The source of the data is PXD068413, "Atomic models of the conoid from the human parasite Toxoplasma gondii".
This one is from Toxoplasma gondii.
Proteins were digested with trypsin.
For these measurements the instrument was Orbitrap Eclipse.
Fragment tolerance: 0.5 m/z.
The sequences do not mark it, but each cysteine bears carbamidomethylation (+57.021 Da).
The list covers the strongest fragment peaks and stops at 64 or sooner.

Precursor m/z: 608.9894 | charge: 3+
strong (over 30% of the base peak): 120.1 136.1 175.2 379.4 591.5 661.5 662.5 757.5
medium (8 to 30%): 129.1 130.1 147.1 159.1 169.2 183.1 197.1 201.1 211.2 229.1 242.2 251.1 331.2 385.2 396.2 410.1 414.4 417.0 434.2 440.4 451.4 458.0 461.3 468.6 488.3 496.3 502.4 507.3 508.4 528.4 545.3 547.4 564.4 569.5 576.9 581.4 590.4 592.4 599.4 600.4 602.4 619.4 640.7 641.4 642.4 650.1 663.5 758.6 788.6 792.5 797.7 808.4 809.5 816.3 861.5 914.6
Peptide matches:
#1 YSYLPPATASLPIFER (99%)
Calculated monoisotopic mass: 1823.9458 Da
Precursor error: +0.3 ppm
Bonds covered: 9 of 15
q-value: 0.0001
Species: Toxoplasma gondii
Stretches of unproven order: Y1-S2, P5-A7, T8-A9, S10-L11, F14-E15
Explained peaks:
- 120.1: imm(F)
- 136.1: imm(Y)
- 175.2: y1
- 251.1: b2
- 396.2: b3-H2O
- 414.4: b3
- 434.2: y3-NH3
- 451.4: y3
- 547.4: y4-NH3
- 564.4: y4
- 650.1: y12 2+
- 661.5: y5
- 662.5: y5 isotope
- 757.5: y6-NH3
- 792.5: b7
- 861.5: y7